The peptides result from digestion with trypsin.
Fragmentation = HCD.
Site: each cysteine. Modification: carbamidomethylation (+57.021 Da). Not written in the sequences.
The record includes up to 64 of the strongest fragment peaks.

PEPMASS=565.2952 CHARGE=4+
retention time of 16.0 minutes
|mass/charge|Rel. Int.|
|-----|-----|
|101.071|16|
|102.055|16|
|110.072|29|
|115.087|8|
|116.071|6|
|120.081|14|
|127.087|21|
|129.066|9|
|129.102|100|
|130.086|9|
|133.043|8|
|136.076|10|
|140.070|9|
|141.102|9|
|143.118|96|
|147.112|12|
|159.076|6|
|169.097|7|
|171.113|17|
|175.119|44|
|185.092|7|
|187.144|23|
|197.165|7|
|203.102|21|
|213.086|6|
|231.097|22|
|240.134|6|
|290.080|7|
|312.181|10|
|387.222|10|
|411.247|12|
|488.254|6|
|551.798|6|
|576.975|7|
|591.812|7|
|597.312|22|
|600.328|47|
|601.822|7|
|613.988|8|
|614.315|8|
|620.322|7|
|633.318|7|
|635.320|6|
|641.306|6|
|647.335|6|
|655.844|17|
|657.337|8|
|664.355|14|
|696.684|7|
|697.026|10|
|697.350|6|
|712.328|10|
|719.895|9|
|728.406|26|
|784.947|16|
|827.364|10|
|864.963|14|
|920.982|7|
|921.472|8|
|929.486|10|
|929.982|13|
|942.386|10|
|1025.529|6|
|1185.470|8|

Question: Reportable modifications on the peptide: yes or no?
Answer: No, none.

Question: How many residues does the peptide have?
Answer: The peptide has 19 residues.

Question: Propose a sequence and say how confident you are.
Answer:
- GITEECLKQPSLEQKEGRR | confident

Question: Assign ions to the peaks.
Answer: 175.119 y1; 130.086 y3+++; 387.222 y6++; 551.798 y9++; 600.328 y10++; 664.355 y11++; 728.406 y12++; 784.947 y13++; 864.963 y14++; 576.975 y14+++; 929.486 y15++; 696.684 y17+++; 171.113 b2; 591.812 y10-NH3++; 655.844 y11-NH3++; 719.895 y12-NH3++; 143.118 a2; 101.071 immonium Q; 102.055 immonium E; 133.043 immonium C(cam); 929.982 y15++ iso1

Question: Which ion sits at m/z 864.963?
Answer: The annotation at m/z 864.963 is y14++, which stands for the last 14 residues (CLKQPSLEQKEGRR), charge 2+.